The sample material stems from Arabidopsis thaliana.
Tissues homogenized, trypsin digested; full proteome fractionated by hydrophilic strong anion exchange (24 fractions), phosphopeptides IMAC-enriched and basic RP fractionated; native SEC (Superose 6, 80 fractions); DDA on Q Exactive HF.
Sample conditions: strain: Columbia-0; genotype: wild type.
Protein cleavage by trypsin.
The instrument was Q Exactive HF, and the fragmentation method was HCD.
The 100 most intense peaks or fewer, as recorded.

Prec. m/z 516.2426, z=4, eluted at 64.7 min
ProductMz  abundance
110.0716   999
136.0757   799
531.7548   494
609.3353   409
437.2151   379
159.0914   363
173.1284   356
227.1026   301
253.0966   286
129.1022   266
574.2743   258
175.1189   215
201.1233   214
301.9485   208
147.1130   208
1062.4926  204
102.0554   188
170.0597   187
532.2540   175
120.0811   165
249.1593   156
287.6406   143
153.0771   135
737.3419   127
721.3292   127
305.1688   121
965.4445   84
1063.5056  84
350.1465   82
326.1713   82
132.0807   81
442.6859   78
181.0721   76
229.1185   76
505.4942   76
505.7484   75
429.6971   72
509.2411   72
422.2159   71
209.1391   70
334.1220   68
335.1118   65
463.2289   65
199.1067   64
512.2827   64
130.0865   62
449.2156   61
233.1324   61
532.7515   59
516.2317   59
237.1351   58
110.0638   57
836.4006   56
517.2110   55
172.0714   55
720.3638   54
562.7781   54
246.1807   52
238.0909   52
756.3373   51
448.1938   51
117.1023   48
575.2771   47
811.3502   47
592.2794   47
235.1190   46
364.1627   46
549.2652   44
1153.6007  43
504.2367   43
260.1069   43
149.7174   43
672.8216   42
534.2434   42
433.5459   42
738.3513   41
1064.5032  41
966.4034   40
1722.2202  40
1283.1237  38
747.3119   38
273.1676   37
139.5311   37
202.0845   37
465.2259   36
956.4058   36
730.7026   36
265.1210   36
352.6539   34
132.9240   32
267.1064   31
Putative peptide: [Carbamyl]-HGNLSPDHVPEVYHFDR
Conf.: probable
Alternatives: n/a
Molecular formula: C91H128N28O28
Calculated mass: 2060.9453 Da
Precursor error: -1.9 ppm
Explained intensity: 61%
Cleavages seen: 12 of 16
Protein match: Methylthioribose kinase (MTK, Q9C6D2)
Position in protein: 93-109
Species: Arabidopsis thaliana
Neutral mass: 2060.941 Da
Labelled peaks:
102.0554: immonium E
110.0716: immonium H
120.0811: immonium F
136.0757: immonium Y
153.0771: a1
172.0714: internal GN
173.1284: internal LS-CO
175.1189: y1
181.0721: b1
199.1067: internal PE-CO
201.1233: internal LS
209.1391: internal HV-CO
227.1026: internal PE
229.1185: internal EV
237.1351: internal HV
238.0909: b2
287.6406: y4++
326.1713: internal VPE
334.1220: b3-H2O
335.1118: b3-NH3
350.1465: internal PDH
433.5459: y10+++
437.2151: y3
442.6859: b8-NH3++
448.1938: b4-NH3
449.2156: internal PDHV
463.2289: internal HVPE
465.2259: b4
504.2367: y12+++
531.7548: y8++
532.2540: y8++ iso1
532.7515: y8++ iso2
534.2434: b5-H2O
549.2652: b10++
574.2743: y4
575.2771: y4 iso1
737.3419: y5
738.3513: y5 iso1
747.3119: b7-NH3
836.4006: y6
965.4445: y7
1062.4926: y8